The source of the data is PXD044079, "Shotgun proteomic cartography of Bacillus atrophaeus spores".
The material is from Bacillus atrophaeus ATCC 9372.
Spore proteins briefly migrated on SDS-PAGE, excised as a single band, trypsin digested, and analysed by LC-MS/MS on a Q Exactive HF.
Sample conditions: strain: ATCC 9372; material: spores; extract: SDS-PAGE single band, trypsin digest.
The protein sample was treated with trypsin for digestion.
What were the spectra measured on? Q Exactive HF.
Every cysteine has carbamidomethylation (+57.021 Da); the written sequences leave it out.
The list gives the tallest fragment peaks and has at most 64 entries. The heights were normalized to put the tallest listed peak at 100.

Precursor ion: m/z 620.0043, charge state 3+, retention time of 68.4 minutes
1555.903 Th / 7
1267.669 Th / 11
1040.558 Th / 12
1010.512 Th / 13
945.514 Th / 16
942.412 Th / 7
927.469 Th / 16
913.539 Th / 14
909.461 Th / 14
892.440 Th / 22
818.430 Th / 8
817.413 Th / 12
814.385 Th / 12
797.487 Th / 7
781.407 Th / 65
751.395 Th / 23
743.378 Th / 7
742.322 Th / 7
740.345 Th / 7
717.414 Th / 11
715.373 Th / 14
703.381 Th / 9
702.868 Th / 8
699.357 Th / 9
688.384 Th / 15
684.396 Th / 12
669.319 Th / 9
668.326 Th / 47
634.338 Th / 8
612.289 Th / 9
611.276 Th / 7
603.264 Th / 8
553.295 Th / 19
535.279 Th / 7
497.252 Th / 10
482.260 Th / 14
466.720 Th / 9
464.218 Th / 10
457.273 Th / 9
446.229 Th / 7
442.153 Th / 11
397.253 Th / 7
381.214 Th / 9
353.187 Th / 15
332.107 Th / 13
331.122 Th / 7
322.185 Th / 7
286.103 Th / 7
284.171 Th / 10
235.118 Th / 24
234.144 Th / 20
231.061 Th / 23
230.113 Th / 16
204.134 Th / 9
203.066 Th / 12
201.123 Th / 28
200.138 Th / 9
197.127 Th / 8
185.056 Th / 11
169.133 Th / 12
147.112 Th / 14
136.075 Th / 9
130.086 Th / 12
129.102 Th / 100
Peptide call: DIKPHNILIDHMGNIK - secure, 99%
Mods: none
Elemental formula: C82H136N24O23S
Monoisotopic mass: 1856.9931 Da
Mass error: -1.1 ppm
Explained intensity: 33%
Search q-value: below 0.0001
Species: Bacillus atrophaeus
Neutral mass: 1856.991 Da
Order not fixed by the main ion series: D1-K3, H11-I15
Marked peaks:
129.102 → y1-H2O
201.123 → a2
751.395 → y13(2+)
927.469 → y8
353.187 → b6(2+)
909.461 → y8-H2O
913.539 → b8-H2O
147.112 → y1
814.385 → y7
1040.558 → y9
130.086 → y1-NH3
1267.669 → y11
699.357 → y6
457.273 → b8-H2O(2+)
702.868 → y12(2+)
634.338 → y11(2+)
Probably co-isolated: DDTQLDATFSK (2+, m/z 620.79): b2 231.061, y2 234.144, b3 332.107, y3 381.214, y4 482.260, y5 553.295, y6 668.326, y7 781.407, y9 1010.512